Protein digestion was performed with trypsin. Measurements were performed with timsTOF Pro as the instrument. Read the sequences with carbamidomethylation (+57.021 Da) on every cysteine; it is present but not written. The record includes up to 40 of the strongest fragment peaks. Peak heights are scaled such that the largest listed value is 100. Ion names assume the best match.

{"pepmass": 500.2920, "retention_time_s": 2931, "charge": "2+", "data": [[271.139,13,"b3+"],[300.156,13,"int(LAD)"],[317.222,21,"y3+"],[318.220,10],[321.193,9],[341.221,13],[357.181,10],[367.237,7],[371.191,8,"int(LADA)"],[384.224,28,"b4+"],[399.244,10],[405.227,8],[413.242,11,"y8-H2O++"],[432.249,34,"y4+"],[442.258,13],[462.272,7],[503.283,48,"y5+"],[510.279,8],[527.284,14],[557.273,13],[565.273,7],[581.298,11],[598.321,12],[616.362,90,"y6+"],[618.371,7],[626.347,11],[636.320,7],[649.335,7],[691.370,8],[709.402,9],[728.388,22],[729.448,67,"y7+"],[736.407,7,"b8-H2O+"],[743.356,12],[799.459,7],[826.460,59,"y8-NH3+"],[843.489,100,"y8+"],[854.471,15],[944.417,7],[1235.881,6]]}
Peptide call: GVNILADAVK, probability 60% / GVNLLADAVK, probability 35%